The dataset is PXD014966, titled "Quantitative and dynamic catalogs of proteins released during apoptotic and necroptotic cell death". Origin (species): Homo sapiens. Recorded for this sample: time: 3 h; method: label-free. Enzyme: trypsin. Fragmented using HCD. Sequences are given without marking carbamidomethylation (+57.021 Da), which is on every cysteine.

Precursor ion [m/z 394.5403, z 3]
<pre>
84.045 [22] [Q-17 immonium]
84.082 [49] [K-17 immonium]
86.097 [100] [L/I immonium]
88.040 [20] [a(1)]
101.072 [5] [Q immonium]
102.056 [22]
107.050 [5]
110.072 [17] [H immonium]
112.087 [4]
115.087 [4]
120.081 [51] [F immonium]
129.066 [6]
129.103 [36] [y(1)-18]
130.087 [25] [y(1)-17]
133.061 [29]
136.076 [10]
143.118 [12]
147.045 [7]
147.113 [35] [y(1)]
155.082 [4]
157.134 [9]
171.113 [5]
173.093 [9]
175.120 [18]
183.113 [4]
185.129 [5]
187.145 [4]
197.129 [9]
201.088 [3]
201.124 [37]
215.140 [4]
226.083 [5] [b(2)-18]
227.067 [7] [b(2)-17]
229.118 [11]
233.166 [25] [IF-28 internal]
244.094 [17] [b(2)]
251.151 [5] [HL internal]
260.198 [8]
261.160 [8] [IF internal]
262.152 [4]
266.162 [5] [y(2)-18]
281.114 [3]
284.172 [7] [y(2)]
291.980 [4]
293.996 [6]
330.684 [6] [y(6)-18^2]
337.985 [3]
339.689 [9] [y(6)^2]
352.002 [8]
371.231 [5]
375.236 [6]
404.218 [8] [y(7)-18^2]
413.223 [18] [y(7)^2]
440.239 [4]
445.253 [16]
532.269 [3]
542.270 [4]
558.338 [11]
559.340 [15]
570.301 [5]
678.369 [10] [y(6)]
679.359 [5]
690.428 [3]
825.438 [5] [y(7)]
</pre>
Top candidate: DQIFGSHLHK (confident)
Mods: none; Precursor error: +0.1 ppm; From protein: Rho GTPase-activating protein 15 (ARHGAP15, Q53QZ3); Position in protein: 276-285; Species: Homo sapiens